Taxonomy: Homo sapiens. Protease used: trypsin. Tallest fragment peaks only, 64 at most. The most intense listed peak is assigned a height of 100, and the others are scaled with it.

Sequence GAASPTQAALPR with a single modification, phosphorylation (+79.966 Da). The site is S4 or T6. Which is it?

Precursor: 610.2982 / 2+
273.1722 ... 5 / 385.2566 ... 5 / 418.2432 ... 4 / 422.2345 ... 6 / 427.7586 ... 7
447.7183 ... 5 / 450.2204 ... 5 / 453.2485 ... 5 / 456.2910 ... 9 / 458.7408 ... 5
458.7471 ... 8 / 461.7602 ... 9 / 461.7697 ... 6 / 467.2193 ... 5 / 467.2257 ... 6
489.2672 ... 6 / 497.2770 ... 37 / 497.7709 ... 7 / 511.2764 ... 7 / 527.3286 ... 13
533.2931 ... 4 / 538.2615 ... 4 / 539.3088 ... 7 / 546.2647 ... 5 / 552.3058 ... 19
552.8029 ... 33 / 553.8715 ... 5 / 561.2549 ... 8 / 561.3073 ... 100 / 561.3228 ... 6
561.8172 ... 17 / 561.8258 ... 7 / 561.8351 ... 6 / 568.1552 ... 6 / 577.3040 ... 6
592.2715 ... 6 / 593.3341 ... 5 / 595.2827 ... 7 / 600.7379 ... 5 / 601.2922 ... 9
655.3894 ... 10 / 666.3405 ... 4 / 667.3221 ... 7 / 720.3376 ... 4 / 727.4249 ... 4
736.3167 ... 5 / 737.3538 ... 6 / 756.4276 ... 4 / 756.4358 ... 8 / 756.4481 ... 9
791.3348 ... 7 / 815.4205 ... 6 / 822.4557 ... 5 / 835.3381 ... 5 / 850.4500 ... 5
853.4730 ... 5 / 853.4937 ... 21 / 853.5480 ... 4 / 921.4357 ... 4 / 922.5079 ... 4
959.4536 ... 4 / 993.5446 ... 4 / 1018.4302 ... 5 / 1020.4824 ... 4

Checked against y(7) at 756.4358 and y(8) at 853.4937: S4 fits, no fit for T6. The site is S4: GAAS[Phospho]PTQAALPR.

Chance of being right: 99%
Fragment ions: 561.3073 precursor-H3PO4++, 497.2770 y(10)-H3PO4++, 853.4937 y(8), 527.3286 y(5), 655.3894 y(6), 456.2910 y(4), 461.7602 y(9)-H3PO4++, 601.2922 precursor-H2O++, 756.4358 y(7), 595.2827 b(7)-H3PO4, 467.2257 b(6)-H3PO4, 737.3538 b(9)-H3PO4, 835.3381 b(9), 850.4500 b(10)-H3PO4, 546.2647 y(10)++, 385.2566 y(3), 993.5446 y(10)-H3PO4, 922.5079 y(9)-H3PO4, 1020.4824 y(9), 418.2432 y(8)-H2O++